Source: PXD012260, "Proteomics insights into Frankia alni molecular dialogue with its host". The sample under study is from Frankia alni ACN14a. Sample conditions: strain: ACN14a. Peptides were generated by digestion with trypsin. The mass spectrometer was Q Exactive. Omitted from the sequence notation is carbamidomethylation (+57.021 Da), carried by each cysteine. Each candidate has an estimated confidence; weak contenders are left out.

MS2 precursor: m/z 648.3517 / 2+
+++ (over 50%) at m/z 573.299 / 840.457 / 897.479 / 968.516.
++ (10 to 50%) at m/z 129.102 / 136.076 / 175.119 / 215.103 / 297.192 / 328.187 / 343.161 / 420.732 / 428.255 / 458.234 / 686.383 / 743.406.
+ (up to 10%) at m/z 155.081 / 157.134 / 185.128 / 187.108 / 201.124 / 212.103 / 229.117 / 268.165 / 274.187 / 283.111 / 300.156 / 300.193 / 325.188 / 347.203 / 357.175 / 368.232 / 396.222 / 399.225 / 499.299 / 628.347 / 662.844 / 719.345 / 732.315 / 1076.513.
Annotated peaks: 175.119 y1 +R | 347.203 y3 +TA | 573.299 y5 +PE | 686.383 y6 +L | 743.406 y7 +G | 840.457 y8 +P | 420.732 y8^2 | 897.479 y9 +G | 968.516 y10 +A | 215.103 b2 +VD | 328.187 b3 +I | 399.225 b4 +A | 458.234 y4-18 | 187.108 a2 | 300.193 a3 | 155.081 int GP | 157.134 int IA-28 | 185.128 int IA | 201.124 int DI-28 | 212.103 int GPG | 229.117 int DI | 268.165 int PGL | 300.156 int DIA | 325.188 int GPGL | 357.175 int DIAG
Proposed peptides: {"VDIAGPGLPETAR": "99%"}
Elemental formula: C56H94N16O19
Matched intensity: 79%
Backbone bonds with an ion: 9 of 12
Species: Frankia alni
Neutral mass: 1294.689 Da
Order not fixed by the main ion series: V1-D2, P9-E10, T11-A12